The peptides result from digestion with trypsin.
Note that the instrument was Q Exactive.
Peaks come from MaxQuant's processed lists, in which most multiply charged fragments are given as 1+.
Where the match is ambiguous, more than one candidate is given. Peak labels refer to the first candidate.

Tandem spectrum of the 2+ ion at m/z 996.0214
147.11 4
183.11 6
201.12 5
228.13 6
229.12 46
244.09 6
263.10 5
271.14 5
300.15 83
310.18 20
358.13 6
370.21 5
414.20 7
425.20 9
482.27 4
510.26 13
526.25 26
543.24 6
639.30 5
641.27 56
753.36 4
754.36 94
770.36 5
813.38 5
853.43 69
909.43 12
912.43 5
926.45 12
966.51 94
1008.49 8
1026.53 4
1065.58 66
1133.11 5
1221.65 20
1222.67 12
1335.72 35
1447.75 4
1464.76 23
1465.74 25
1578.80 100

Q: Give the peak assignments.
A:
m/z 147.11: y1
m/z 310.18: y2
m/z 425.20: y3
m/z 526.25: y4
m/z 641.27: y5
m/z 754.36: y6
m/z 853.43: y7
m/z 966.51: y8
m/z 1065.58: y9
m/z 1335.72: y11
m/z 1464.76: y12
m/z 1578.80: y13
m/z 229.12: b2
m/z 300.15: b3
m/z 770.36: b7
m/z 926.45: b8
m/z 510.26: b5-NH3
m/z 639.30: b6-NH3
m/z 909.43: b8-NH3
m/z 1008.49: b9-NH3
m/z 201.12: a2
m/z 228.13: int. LN
m/z 244.09: int. NE
m/z 271.14: int. NK(+27.99)
m/z 358.13: int. NEN
m/z 370.21: int. NK(+27.99)V
m/z 414.20: int. DALN

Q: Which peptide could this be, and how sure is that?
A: IDALNENK(+27.99)VLVLDTDYK [fairly high]

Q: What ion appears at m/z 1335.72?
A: At m/z 1335.72 the ion is y11, which denotes the last 11 residues (NKVLVLDTDYK), charge 1+.